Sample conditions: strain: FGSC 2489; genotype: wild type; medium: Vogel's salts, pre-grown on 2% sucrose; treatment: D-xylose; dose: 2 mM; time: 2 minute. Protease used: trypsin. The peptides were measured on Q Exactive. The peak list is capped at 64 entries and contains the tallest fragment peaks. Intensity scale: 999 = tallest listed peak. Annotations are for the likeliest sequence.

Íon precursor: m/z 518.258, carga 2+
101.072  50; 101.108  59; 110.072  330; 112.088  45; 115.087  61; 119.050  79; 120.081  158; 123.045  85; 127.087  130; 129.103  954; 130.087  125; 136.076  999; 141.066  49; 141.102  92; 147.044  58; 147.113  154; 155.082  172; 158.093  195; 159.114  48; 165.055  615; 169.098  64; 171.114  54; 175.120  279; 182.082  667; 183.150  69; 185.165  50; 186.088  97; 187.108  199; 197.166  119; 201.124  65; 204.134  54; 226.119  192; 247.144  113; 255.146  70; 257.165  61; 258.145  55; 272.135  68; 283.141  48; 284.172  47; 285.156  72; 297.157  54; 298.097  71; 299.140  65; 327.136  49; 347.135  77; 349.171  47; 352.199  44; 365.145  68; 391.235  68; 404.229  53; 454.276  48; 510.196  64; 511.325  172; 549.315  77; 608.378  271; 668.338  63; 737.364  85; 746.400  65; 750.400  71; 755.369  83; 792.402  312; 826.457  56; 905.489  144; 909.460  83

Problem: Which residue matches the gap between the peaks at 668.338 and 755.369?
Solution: Difference 87.031, in line with serine (S) (residue mass 87.032).

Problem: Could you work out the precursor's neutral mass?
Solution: (m/z − 1.00728) × 2 = 1034.501 Da.

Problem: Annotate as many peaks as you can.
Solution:
- 101.108: a1
- 136.076: Imm-Y
- 182.082: y1
- 297.157: b5-H2O++
- 365.145: int(YGGS)
- 391.235: b3
- 668.338: b6
- 737.364: b7-H2O
- 755.369: b7

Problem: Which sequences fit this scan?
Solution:
- KVYYGGSVY: 99%

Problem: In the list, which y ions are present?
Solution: y1.

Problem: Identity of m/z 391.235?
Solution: You are looking at b3 at m/z 391.235, which corresponds to the first 3 residues (KVY), charge 1+.

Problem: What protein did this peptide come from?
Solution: Small ribosomal subunit protein uS5m (mrps5, Q1K548), residues 469 to 477.

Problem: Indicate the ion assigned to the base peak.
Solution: The ion Imm-Y accounts for m/z 136.076: the immonium ion of tyrosine.